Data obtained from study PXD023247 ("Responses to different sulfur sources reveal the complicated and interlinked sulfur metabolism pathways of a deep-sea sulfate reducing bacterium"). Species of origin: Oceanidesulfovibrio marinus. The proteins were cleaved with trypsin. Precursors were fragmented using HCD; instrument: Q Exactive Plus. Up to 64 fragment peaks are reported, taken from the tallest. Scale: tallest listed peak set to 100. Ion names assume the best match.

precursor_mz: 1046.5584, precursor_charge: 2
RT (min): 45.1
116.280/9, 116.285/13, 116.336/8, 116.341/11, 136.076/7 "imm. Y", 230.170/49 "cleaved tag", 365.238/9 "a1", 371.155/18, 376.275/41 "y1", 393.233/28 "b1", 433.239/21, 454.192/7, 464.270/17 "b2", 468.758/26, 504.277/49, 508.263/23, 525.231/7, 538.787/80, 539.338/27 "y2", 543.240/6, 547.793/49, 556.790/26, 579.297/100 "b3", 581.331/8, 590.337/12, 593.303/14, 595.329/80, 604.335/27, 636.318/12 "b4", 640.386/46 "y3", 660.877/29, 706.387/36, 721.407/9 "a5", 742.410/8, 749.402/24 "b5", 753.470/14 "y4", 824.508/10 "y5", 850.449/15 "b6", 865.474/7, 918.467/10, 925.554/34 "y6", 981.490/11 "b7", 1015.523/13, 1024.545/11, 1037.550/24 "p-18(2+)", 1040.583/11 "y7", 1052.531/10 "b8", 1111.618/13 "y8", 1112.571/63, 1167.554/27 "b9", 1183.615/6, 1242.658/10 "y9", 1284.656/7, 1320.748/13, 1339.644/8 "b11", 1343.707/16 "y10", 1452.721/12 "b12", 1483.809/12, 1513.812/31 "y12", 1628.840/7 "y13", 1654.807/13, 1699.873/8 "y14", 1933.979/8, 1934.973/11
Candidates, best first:
1) (tmt)-YADGLTMADTAITYK(tmt) | 99%
Mods: a TMT 6/10/11-plex tag on the N-terminus and a TMT 6/10/11-plex tag on K15
Molecular formula: C88[13C]8H152N18[15N]2O29S
Matched intensity: 46%
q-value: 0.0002
Source protein: Glutamine synthetase (DQK91_03950, A0A6P1ZJN8)
Order not shown by the fragments: none